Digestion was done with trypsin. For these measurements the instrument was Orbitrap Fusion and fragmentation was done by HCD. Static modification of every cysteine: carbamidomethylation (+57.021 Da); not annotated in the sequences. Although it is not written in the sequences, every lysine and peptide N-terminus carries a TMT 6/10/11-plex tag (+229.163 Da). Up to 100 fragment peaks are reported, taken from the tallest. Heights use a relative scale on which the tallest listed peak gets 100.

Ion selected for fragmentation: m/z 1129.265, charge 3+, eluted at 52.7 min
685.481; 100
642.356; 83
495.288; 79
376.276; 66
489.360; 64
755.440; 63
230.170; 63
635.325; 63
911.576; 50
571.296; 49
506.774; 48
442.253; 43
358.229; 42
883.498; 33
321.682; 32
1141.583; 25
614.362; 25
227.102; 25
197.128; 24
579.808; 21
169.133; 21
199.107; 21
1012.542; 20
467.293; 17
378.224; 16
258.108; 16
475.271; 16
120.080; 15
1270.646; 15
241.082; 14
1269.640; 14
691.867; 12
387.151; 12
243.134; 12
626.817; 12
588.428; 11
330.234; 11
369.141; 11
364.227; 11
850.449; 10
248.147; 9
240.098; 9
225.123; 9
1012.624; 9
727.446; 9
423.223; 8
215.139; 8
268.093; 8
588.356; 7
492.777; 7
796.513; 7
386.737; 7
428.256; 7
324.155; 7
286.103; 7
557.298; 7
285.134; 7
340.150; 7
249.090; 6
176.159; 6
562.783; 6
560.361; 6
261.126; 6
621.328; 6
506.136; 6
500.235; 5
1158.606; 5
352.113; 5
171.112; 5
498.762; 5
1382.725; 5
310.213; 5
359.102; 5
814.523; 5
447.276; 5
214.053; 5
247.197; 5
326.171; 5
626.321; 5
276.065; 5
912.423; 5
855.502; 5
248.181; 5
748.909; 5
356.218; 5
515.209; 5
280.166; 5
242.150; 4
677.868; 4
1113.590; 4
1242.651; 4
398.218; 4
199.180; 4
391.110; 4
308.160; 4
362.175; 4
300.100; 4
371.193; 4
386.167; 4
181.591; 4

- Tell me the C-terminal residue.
  Lysine, K.

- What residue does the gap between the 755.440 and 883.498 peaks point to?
  Measured gap 128.058 versus residue mass 128.059: a match to glutamine (Q).

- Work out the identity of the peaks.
  376.276 -> y1 +K, 489.360 -> y2 +L, 588.428 -> y3 +V, 685.481 -> y4 +P, 814.523 -> y5 +E, 911.576 -> y6 +P, 1012.624 -> y7 +T, 358.229 -> b1 +Q, 495.288 -> b2 +H, 248.147 -> b2++, 642.356 -> b3 +F, 321.682 -> b3++, 755.440 -> b4 +I, 378.224 -> b4++, 883.498 -> b5 +Q, 442.253 -> b5++, 1012.542 -> b6 +E, 506.774 -> b6++, 1141.583 -> b7 +E, 571.296 -> b7++, 1269.640 -> b8 +Q, 635.325 -> b8++, 1382.725 -> b9 +I, 691.867 -> b9++, 796.513 -> y5-H2O, 562.783 -> b7-NH3++, 626.321 -> b8-H2O++, 626.817 -> b8-NH3++, 330.234 -> a1, 467.293 -> a2, 614.362 -> a3, 727.446 -> a4, 855.502 -> a5, 1113.590 -> a7, 169.133 -> PV-CO internal, 171.112 -> TP-CO internal, 197.128 -> PV internal, 199.107 -> TP internal, 215.139 -> LT internal, 225.123 -> LE-H2O internal, 227.102 -> PE internal, 240.098 -> QE-H2O internal, 242.150 -> IQ internal, 243.134 -> LE internal, 249.090 -> TM[Oxidation] internal, 258.108 -> QE internal, 261.126 -> M[Oxidation]L internal, 276.065 -> DC internal, 285.134 -> HF internal, 308.160 -> EPV-H2O internal, 310.213 -> PVL internal, 324.155 -> PEP internal, 326.171 -> EPV internal, 356.218 -> ILE internal, 362.175 -> TM[Oxidation]L internal, 369.141 -> QEE-H2O internal, 371.193 -> IQE internal, 387.151 -> QEE internal, 398.218 -> HFI internal, 423.223 -> PEPV internal, 500.235 -> IQEE internal, 515.209 -> QEEQ internal, 120.080 -> F immonium, 230.170 -> tag ion, 1270.646 -> b8 13C

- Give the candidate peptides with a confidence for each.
  QHFIQEEQILEIDCTM[Oxidation]LTPEPVLK
Estimated probability: 0.99

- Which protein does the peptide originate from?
  Glycine--tRNA ligase (Gars1, Q5I0G4), residues 156 to 179.

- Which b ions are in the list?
  b1, b2, b3, b4, b5, b6, b7, b8 and b9.

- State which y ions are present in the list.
  y1, y2, y3, y4, y5, y6 and y7.